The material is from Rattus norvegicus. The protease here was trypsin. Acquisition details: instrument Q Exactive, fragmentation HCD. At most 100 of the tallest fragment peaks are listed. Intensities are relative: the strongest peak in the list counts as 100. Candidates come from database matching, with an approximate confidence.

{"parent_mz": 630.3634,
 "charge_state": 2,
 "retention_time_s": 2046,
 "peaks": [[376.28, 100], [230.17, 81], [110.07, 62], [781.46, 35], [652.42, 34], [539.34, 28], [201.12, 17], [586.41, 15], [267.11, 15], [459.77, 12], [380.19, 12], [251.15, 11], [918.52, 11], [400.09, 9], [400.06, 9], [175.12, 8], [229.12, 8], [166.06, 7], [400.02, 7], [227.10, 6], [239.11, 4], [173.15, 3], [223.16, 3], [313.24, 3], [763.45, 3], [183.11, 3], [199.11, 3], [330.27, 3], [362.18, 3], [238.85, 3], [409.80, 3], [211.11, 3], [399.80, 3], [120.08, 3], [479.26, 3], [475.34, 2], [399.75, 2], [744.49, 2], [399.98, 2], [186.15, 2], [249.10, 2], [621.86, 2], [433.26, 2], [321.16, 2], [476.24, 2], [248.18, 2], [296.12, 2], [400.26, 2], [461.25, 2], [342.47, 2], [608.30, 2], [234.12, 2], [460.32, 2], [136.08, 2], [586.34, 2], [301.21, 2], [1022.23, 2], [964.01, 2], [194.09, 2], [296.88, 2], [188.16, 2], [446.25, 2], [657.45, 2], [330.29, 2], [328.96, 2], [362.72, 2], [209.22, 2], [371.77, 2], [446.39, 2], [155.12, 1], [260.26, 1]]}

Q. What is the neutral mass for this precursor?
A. 1258.712 Da; that is (m/z − 1.00728) times 2.

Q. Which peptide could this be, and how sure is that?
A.
1. EVLHELYK(tmt), 0.99

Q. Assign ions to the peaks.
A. y1+ at 376.28, y2+ at 539.34, y3+ at 652.42, y4+ at 781.46, y5+ at 918.52, y5++ at 459.77, b2+ at 229.12, b4+ at 479.26, b5+ at 608.30, y4-H2O+ at 763.45, b2-H2O+ at 211.11, b4-H2O+ at 461.25, a2+ at 201.12, LH-CO internal at 223.16, HE-CO internal at 239.11, HE-H2O internal at 249.10, LH internal at 251.15, HE internal at 267.11, LHE-H2O internal at 362.18, LHE internal at 380.19, imm. H at 110.07, imm. Y at 136.08, cleaved tag at 230.17

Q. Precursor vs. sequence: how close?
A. The calculated m/z is 630.3635, so the error is -0.1 ppm.